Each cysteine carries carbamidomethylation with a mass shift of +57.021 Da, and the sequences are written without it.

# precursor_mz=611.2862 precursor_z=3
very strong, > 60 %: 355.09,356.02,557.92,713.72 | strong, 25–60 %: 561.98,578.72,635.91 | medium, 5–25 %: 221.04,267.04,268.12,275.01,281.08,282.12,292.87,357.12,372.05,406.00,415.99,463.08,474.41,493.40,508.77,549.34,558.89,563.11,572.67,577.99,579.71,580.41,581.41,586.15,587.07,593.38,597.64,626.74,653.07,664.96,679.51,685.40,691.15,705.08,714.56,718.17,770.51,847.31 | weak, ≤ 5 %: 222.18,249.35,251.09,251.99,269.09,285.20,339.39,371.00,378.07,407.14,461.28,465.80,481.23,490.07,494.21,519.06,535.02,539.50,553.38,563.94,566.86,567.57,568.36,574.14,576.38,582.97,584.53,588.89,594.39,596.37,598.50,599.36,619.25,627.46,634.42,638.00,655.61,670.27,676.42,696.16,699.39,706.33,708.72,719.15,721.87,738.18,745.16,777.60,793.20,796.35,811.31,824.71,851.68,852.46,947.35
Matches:
- (ac)-SYLGVGVS(ph)PGNVSGSTTK 0.99
PTMs: acetylation on the N-terminus and phosphorylation on S8
Formula: C75H123N20O31P
Share of listed intensity explained: 41%
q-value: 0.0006
Order not shown by the fragments: S1-Y2, P9-G10, N11-K18
Peak annotations:
* 292.87 = b2
* 378.07 = a3
* 406.00 = b3
* 407.14 = b3 13C
* 463.08 = b4
* 474.41 = y10^2+
* 557.92 = y11^2+
* 561.98 = b5
* 578.72 = prec-H3PO4^3+
* 619.25 = b6
* 626.74 = b12^2+ or y13-H2O^2+
* 635.91 = y13^2+
* 664.96 = y15-H3PO4^2+
* 685.40 = y14^2+
* 713.72 = y15^2+
* 718.17 = b7
* 719.15 = b7 13C
* 770.51 = y16^2+
* 793.20 = y8
* 947.35 = y10

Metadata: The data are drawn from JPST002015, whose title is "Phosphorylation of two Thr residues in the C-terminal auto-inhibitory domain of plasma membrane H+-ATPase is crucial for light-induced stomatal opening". Taxonomy: Arabidopsis thaliana. Cleavage enzyme: trypsin. The data come from LTQ Orbitrap. Low-resolution MS/MS; allow 0.5 m/z on fragment masses.